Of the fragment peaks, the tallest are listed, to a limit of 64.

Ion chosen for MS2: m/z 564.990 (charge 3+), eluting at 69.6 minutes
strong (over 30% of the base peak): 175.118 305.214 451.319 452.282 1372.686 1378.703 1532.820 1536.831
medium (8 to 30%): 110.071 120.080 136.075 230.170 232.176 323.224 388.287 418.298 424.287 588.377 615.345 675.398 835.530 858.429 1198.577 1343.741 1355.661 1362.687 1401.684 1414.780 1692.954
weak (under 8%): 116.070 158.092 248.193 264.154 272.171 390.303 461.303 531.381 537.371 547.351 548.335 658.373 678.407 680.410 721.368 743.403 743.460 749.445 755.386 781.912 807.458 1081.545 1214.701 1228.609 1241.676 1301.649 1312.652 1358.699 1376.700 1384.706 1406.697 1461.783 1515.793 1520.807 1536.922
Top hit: [+304.2071]-FYQDLK[+304.2071]DR
Confidence: very high
Modified residues: a TMTpro tag on the N-terminus and a TMTpro tag on K6
Theoretical neutral mass: 1691.9492 Da
Backbone bonds with an ion: 5 of 7
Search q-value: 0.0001
Protein match: Mesencephalic astrocyte-derived neurotrophic factor (Manf, Q9CXI5)
Location: 37-44
Interpreted peaks:
- 120.080: immonium F
- 136.075: immonium Y
- 158.092: y1-NH3
- 175.118: y1
- 305.214: cleaved tag
- 424.287: a1
- 452.282: b1
- 615.345: b2
- 743.403: b3
- 835.530: y4
- 858.429: b4
- 1241.676: y7
- 1692.954: precursor
Likely interfering peptide: [+304.2071]-K[+304.2071]SNFEEALAAHK[+304.2071] (4+), giving y1 451.319, y2 588.377, b5 1214.701, b6 1343.741, b7 1414.780, y11 1520.807

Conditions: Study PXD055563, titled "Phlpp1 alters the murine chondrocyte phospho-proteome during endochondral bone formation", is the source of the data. Source organism: Mus musculus. Recorded for this sample: material: chondrocytes; extract: total protein (unenriched); fraction: 12. enzyme=trypsin. What were the spectra measured on? Orbitrap Fusion Lumos.